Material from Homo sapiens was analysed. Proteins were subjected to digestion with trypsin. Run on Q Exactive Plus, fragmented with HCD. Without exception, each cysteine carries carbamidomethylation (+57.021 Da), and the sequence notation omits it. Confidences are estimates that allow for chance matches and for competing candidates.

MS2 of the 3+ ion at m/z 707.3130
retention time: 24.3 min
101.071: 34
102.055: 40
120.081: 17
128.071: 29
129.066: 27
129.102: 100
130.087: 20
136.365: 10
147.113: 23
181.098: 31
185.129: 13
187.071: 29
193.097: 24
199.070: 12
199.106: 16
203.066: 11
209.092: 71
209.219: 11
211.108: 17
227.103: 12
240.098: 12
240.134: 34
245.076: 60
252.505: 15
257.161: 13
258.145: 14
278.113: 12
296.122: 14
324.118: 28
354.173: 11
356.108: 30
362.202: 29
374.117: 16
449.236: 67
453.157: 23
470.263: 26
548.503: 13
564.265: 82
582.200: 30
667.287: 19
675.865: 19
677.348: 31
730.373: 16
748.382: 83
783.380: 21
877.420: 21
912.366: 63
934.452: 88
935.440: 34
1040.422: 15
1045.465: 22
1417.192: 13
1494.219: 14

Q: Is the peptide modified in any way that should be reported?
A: No modification to report.

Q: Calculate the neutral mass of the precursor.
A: The m/z less the proton mass (1.00728), all multiplied by 3, is 2118.917 Da.

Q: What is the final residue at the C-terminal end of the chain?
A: The residue is lysine (K).

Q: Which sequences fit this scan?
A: EPDEEKSDQQGEALDSSQK
Conf.: 99%

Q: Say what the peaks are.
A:
129.102	y1-18
934.452	y9
748.382	y7
564.265	y5
209.092	b2-18
449.236	y4
912.366	b8-18
245.076	internal-DE
102.055	a1
101.071	imm Q
677.348	y6
356.108	internal-DEE-18
582.200	b5-18
187.071	internal-GE
362.202	y3
324.118	b3-18
147.113	y1
453.157	b4-18
877.420	y8
130.087	y1-17
730.373	y7-18
374.117	internal-DEE
199.106	a2
1040.422	b9-18
258.145	y2-17
257.161	y2-18
185.129	internal-AL
227.103	b2
203.066	internal-SD

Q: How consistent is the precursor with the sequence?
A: Calculated m/z 707.3136 implies an error of -0.8 ppm.